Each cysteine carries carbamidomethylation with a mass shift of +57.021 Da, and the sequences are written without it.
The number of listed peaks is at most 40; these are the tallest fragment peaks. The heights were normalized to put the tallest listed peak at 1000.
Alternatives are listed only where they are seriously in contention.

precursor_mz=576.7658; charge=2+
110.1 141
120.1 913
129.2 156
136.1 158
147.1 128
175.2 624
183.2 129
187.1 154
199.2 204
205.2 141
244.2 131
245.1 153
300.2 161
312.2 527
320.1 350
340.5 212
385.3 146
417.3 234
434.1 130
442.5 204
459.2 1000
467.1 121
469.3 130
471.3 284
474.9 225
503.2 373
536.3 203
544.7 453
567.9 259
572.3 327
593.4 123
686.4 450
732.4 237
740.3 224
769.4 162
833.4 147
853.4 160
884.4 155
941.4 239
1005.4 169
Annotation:
110.1: immonium H
175.2: y1
187.1: b2-H2O
205.2: b2
312.2: y2
320.1: b3
417.3: y6++
459.2: y3
467.1: b4
474.9: y7++
503.2: y8++
567.9: prec-H2O++
572.3: y4
686.4: y5
833.4: y6
1005.4: y8
Plausible peptides:
  FGDM[Oxidation]NIFHR, very strong, 99%
Calculated mass: 1151.5182 Da; Mass error: -1.0 ppm; Neutral mass: 1151.517 Da

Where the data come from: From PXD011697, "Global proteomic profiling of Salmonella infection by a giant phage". The origin of the sample is Salmonella phage SPN3US. Proteins were cut into peptides with trypsin. Acquired on Orbitrap Fusion Lumos. Fragments were measured at unit resolution, so match them within 0.5 m/z.